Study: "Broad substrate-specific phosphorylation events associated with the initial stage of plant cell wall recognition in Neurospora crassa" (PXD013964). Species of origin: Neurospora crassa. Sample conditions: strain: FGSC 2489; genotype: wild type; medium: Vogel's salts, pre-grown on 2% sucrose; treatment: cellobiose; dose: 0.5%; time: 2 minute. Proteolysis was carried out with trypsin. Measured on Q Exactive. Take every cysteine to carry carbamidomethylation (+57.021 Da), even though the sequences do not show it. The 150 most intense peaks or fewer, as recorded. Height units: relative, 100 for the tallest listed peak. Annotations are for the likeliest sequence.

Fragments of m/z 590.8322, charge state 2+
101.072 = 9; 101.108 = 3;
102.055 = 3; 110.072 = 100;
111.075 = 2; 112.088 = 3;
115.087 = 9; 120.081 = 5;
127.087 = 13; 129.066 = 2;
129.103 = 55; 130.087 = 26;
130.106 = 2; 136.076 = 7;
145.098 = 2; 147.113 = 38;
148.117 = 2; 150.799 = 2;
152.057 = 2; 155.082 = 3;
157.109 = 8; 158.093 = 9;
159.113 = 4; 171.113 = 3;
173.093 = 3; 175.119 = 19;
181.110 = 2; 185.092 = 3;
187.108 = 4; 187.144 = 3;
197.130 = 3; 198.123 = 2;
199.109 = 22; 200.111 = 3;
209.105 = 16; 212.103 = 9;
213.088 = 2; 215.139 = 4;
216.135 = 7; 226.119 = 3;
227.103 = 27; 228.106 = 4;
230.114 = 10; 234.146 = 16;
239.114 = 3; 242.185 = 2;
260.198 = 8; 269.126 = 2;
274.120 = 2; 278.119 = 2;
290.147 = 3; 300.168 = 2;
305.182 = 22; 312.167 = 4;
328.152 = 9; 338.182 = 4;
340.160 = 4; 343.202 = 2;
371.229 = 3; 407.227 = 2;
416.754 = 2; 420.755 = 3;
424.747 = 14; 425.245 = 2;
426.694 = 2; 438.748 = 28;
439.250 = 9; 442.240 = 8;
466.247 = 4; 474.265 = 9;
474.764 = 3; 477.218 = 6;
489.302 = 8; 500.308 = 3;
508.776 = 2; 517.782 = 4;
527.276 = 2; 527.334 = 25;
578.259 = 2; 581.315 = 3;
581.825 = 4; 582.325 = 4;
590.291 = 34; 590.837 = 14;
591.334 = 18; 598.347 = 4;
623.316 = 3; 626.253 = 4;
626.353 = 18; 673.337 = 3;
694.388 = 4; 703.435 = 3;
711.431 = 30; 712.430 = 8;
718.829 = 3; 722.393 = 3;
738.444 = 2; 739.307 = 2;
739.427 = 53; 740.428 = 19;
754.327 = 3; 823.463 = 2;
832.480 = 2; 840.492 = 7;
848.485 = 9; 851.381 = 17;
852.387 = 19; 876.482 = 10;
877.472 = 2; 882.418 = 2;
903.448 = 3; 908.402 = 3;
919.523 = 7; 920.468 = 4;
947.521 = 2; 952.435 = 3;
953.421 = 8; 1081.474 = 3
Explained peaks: 147.11 y1 | 234.15 y2 | 305.18 y3 | 442.24 y4 | 739.43 b6 | 876.48 b7 | 438.75 b7++ | 947.52 b8 | 474.27 b8++ | 517.78 b9++ | 129.10 y1-H2O | 130.09 y1-NH3 | 216.14 y2-H2O | 722.39 b6-NH3 | 508.78 b9-H2O++ | 711.43 a6 | 848.49 a7 | 919.52 a8 | 581.83 p-H2O++ | 582.33 p-NH3++ | 590.84 p++ | 101.11 K immonium | 110.07 H immonium | 112.09 R-NH3 immonium | 111.08 H immonium 13C | 130.11 y1-H2O 13C | 148.12 y1 13C | 439.25 b7++ 13C | 474.76 b8++ 13C | 591.33 p++ 13C | 712.43 a6 13C | 740.43 b6 13C
Proposed sequence: RPVSWIHASK - 99%
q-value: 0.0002
Observed mass: 1179.650 Da